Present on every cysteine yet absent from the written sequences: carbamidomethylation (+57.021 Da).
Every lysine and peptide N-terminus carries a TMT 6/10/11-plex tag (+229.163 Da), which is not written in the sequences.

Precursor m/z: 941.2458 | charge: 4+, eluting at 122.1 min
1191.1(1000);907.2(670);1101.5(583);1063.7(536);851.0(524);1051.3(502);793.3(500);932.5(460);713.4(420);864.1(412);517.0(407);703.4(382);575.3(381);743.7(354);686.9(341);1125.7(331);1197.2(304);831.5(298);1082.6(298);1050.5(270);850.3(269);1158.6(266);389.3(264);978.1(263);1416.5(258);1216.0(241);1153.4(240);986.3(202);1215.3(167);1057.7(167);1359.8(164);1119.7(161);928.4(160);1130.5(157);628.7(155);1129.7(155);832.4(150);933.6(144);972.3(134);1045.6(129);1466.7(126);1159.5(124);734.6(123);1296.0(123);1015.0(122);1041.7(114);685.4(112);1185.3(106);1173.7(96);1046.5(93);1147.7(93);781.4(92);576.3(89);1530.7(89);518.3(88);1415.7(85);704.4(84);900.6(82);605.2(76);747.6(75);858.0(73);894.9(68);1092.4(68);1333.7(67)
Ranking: {"VQSMKPGSVIVDLASETGGNCQLTQQGETIR": 0.99}
Calculated mass: 3760.9494 Da
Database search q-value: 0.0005
Taxon: Paratrimastix pyriformis
Precursor neutral mass: 3760.954 Da
Cleavage: one end was not made by the enzyme
Residues the ladder does not order: V1-K5, G7-V9, D12-L13, A14-S15, G18-N20, T29-R31
Fragment assignments:
y_3	389.3
b_5 2+	517.0
y_4	518.3
y_5	575.3
y_5 13C	576.3
y_6-H2O	685.4
b_9 2+	686.9
y_6	703.4
y_6 13C	704.4
b_10 2+	743.7
y_14 2+	781.4
b_11 2+	793.3
y_7	831.5
y_7 13C	832.4
b_13 2+	907.2
y_8	932.5
y_8 13C	933.6
b_15 2+	986.3
b_16-H2O 2+	1041.7
y_9	1045.6
y_9 13C	1046.5
b_16 2+	1050.5
b_17 2+	1101.5
b_6	1129.7
y_10	1173.7
b_20 2+	1215.3
y_11	1333.7
b_23 2+	1415.7
b_24 2+	1466.7
b_25 2+	1530.7

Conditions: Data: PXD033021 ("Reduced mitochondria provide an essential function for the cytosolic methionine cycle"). The sample derives from Paratrimastix pyriformis. Sample conditions: material: cells; tmt channels: differential centrifugation subcellular fractions (LOPIT). Protease for the digest: trypsin. Tandem mass spectra were obtained on Orbitrap Fusion by means of CID fragmentation. Low-resolution MS/MS; allow 0.5 m/z on fragment masses.